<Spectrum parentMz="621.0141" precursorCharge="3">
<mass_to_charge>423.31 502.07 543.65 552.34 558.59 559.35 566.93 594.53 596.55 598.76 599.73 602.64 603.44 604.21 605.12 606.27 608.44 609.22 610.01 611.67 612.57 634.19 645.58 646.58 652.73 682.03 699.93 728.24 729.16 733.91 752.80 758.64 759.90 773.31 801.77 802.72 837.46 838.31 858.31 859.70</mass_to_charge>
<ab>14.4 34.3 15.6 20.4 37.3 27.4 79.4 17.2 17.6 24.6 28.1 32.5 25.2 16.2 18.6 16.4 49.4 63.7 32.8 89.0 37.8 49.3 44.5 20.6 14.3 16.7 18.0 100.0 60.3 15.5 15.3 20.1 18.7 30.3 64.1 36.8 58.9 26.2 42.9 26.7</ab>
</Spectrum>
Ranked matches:
1. HKAEFFLETISLQGLK (prob. 0.99)
Modifications: none
Calculated monoisotopic mass: 1860.0145 Da
Intensity explained: 30%
Bond coverage: 7 of 15
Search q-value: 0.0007
Observed mass: 1860.020 Da
Assignments:
502.07 b8^2+
552.34 b9^2+
558.59 y5
609.22 b10^2+
645.58 y6
646.58 y6 M+1
652.73 b11^2+
758.64 y7
773.31 b13^2+
801.77 b14^2+
858.31 b15^2+
859.70 y8

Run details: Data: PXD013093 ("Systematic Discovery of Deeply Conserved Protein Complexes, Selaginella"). Sample: Selaginella moellendorffii. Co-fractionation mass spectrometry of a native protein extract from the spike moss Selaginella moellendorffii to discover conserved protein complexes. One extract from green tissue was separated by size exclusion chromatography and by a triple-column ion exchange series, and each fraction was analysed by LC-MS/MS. Native extract in Tris/NaCl/NP40 buffer; SEC or triple-column ion exchange (PolyWax, PolyWax, PolyCAT) HPLC fractionation; SP3 or ultrafiltration buffer exchange, reduction/alkylation, trypsin digest, C18 desalting; 75 min data-dependent LC-MS/MS on Orbitrap Fusion/Lumos. Sample details: run type: fraction series; material: green tissue; extract: native protein extract, size exclusion chromatography; fraction: SEC fraction 20. Proteolytic enzyme: trypsin. Recorded on Orbitrap Fusion Lumos. Fragment m/z values are accurate only to about 0.5.